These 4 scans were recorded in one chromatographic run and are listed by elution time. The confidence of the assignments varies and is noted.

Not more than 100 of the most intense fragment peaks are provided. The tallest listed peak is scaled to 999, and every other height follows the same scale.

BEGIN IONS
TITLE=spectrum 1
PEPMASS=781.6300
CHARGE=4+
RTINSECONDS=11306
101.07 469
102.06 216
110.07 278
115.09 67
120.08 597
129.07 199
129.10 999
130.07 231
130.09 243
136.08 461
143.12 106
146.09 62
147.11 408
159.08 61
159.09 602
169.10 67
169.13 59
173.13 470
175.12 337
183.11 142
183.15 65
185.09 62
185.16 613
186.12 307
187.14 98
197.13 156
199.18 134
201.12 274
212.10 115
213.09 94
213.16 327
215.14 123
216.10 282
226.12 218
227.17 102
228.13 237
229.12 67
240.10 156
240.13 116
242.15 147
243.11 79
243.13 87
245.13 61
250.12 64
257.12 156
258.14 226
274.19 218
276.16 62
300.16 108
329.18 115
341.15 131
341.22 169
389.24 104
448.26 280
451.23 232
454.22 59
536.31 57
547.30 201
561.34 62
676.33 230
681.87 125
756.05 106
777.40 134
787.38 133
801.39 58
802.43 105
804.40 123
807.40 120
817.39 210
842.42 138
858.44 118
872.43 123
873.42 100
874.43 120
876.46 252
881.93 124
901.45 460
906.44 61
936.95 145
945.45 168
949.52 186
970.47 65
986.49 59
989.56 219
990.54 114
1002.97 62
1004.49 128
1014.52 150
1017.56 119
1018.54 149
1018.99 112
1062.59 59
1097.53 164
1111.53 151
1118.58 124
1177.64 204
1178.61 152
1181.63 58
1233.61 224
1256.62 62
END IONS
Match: TNIIRDYLEDQQ(deam)GGREFWPQEVWSR
Certainty: 50%
Other contenders: TNIIRDYLEDQQGGREFWPQEVWSR at M+1 (confidence 40%); TNIIRDYLEDQ(deam)QGGREFWPQEVWSR (confidence 10%)
Annotation for the leading candidate:
175.12  y1
547.30  y4
676.33  y5
804.40  y6
901.45  y7
451.23  y7^2
817.39  y13^2
881.93  y14^2
216.10  b2
329.18  b3
876.46  b7
989.56  b8
1118.58  b9
1233.61  b10
945.45  b16^2
1018.99  b17^2
245.13  y2-NH3
787.38  y6-NH3
873.42  y14-NH3^2
858.44  b7-H2O
872.43  b15-NH3^2
936.95  b16-NH3^2
341.22  int NII
101.07  immonium Q
102.06  immonium E
120.08  immonium F
136.08  immonium Y
159.09  immonium W

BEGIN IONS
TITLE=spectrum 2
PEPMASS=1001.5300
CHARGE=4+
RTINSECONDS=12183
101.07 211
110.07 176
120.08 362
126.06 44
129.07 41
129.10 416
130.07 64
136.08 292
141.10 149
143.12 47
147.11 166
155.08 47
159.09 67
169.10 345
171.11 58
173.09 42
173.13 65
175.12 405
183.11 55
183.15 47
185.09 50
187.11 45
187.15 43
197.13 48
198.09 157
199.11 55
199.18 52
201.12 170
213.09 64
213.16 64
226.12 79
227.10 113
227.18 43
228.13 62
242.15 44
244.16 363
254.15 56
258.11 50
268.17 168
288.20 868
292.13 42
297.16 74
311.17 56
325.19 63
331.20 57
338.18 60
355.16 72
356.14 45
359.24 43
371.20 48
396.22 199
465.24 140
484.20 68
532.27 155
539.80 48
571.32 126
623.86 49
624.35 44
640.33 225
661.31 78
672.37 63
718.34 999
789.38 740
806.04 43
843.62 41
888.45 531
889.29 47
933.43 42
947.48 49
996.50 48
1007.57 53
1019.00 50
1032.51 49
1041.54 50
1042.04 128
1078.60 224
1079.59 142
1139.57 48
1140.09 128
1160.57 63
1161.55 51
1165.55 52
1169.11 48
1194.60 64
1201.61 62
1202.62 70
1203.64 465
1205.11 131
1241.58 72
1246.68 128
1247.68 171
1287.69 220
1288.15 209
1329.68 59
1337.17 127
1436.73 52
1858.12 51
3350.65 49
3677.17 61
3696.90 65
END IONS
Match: KRVEFVTFAPAPPAQSPEEPVGAPAVQSILVAGEEDIR at M+1
Certainty: 80%
Other contenders: KRVEFVTFAPAPPAQ(deam)SPEEPVGAPAVQSILVAGEEDIR (confidence 5%)
Annotation for the leading candidate:
175.12  y1
288.20  y2
532.27  y4
661.31  y5
718.34  y6
789.38  y7
888.45  y8
1329.68  y12
1007.57  b8
1078.60  b9
539.80  b9^2
1246.68  b11
623.86  b11^2
672.37  b12^2
1041.54  b19^2
1139.57  b21^2
1203.64  b23^2
1287.69  b25^2
1032.51  b19-H2O^2
1194.60  b23-H2O^2
3696.90  b36-H2O
129.07  int GA
141.10  int AP-CO
143.12  int AV-CO
169.10  int AP
171.11  int AV
173.13  int VT-CO
183.11  int VT-H2O
185.09  int SP
197.13  int PV
199.11  int PE-CO
199.18  int IL-CO
201.12  int VT
213.16  int LV
226.12  int GAP
227.10  int PE
227.18  int IL
228.13  int VQ
254.15  int PVG
258.11  int AGE
268.17  int PAV
297.16  int PAQ
325.19  int PVGA
356.14  int PEE
396.22  int PAVQ
101.07  immonium Q
120.08  immonium F
1042.04  b19^2+i
1247.68  b11+i

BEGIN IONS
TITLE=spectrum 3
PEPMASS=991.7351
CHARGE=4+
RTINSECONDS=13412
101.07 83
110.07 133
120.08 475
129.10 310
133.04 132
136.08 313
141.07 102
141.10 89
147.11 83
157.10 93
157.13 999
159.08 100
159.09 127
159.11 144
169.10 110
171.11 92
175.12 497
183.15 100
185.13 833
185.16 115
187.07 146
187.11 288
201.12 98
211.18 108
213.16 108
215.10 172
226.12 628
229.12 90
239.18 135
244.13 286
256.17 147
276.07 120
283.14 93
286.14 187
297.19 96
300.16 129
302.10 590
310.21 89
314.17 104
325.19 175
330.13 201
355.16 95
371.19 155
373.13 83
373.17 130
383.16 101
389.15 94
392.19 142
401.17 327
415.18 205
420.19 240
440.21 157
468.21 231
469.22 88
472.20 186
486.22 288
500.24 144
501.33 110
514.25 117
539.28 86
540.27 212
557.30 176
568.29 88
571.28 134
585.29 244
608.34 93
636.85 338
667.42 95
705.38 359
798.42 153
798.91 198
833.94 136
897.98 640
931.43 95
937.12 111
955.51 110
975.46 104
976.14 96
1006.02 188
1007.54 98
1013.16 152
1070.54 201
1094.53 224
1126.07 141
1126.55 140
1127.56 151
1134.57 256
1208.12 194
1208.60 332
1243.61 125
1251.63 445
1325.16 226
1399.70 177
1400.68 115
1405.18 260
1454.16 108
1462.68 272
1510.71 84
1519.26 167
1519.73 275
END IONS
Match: ALADDVVGSVLDC(cam)FSFQETDKAWHGGC(cam)LALAELGRR
Certainty: 99%
Chemical formula: C172H267N49O55S2 | Calculated monoisotopic mass: 3962.9044 Da
Annotation:
175.12  y1
501.33  y4
608.34  y11^2
636.85  y12^2
705.38  y13^2
798.42  y14^2
833.94  y15^2
897.98  y16^2
955.51  y17^2
1006.02  y18^2
1070.54  y19^2
1134.57  y20^2
1208.12  y21^2
1251.63  y22^2
1325.16  y23^2
1405.18  y24^2
937.12  y24^3
975.46  y25^3
1013.16  y26^3
185.13  b2
256.17  b3
371.19  b4
486.22  b5
585.29  b6
1462.68  b14
1126.07  y20-NH3^2
1454.16  y25-NH3^2
1510.71  y26-NH3^2
468.21  b5-H2O
157.13  a2
557.30  a6
129.10  int VG-CO
157.10  int VG
159.08  int AD-CO
159.11  int SV-CO
169.10  int SV-H2O
171.11  int LG
185.16  int VL-CO
187.07  int AD
187.11  int SV
201.12  int LD-CO
213.16  int VL
215.10  int DV
229.12  int LD
244.13  int DK
276.07  int DC(cam)
300.16  int LAD
302.10  int ADD
314.17  int DVV
330.13  int DDV
389.15  int LDC(cam)
401.17  int ADDV
415.18  int LADD
101.07  immonium Q
110.07  immonium H
120.08  immonium F
133.04  immonium C(cam)
159.09  immonium W
798.91  y14^2+i

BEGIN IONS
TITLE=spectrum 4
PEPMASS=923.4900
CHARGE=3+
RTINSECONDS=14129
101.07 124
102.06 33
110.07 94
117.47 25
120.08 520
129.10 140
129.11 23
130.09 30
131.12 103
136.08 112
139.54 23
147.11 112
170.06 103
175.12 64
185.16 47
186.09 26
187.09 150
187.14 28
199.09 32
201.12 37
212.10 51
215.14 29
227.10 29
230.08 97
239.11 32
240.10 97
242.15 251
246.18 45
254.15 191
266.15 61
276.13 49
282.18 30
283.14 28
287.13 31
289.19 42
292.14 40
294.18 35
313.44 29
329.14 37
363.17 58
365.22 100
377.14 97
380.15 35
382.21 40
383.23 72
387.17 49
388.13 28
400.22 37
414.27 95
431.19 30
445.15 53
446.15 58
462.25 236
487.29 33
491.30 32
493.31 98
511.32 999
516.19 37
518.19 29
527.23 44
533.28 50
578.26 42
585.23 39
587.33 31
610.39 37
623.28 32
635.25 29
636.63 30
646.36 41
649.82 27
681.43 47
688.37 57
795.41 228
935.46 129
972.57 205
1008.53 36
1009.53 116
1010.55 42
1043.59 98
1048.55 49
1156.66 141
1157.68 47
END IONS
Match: GTLQQFVDNFFQSVLAPGHAVPPAVK at M+1
Certainty: 80%
Annotation:
147.11  y1
246.18  y2
414.27  y4
511.32  y5
610.39  y6
681.43  y7
972.57  y10
1043.59  y11
400.22  b4
129.10  y1-H2O
130.09  y1-NH3
254.15  b3-H2O
382.21  b4-H2O
266.15  int PPA
282.18  int LAP
292.14  int PGH
294.18  int VPP
329.14  int VDN
365.22  int AVPP
377.14  int DNF
462.25  int PGHAV
101.07  immonium Q
110.07  immonium H
120.08  immonium F

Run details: Sample species: Homo sapiens. Cultured ZR-75-1 cells fractionated into cytoplasmic fraction, proteins digested with trypsin, label-free LC-MS/MS on a Q Exactive; duplicate injections per sample. Digestion was done with trypsin. Which fragmentation method? HCD.